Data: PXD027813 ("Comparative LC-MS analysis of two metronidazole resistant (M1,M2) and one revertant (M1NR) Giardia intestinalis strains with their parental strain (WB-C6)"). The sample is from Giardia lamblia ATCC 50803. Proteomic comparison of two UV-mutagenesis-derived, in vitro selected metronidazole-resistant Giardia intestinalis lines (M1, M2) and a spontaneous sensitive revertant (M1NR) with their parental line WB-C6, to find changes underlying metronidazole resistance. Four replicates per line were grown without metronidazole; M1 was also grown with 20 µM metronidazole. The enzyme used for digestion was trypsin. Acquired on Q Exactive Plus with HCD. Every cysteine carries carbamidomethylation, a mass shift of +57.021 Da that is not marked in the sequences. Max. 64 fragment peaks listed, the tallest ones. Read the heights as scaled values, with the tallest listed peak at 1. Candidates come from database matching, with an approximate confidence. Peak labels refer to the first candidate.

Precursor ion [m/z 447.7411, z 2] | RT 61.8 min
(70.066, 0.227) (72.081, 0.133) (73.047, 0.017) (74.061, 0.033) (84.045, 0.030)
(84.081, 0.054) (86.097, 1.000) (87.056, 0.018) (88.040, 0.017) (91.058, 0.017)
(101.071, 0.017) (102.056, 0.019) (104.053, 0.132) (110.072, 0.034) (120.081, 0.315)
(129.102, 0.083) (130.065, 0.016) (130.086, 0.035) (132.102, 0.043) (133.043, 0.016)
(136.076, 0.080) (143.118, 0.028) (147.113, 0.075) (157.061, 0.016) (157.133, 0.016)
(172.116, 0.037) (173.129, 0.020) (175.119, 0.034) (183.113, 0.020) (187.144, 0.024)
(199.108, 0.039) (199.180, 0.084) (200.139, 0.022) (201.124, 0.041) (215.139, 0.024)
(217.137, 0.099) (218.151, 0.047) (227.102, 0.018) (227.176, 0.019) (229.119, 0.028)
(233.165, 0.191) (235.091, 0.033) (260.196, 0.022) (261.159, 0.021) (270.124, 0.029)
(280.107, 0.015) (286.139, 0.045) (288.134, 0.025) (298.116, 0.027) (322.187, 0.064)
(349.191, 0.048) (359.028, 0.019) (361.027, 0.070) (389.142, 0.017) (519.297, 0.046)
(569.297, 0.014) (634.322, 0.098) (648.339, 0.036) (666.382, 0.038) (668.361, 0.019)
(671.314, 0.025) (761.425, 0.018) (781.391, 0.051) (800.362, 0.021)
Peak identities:
84.081 imm(K-NH3)
86.097 imm(L/I)
88.040 imm(D)
104.053 imm(M)
120.081 imm(F)
129.102 y1-H2O+
130.086 y1-NH3+
147.113 y1+
200.139 y2-H2O+
201.124 y2-NH3+
218.151 y2+
233.165 a2+
261.159 b2+
286.139 internal DGI
349.191 y3+
519.297 y5+
634.322 y6+
781.391 y7+
Match: LFDGIMAK, probability 0.90 / IFDGLMAK, probability 0.05
Theoretical neutral mass: 893.4681 Da; Share of listed intensity explained: 58%; Taxon: Giardia intestinalis; Observed mass: 893.468 Da; Residues whose order the peaks leave open: G4-I5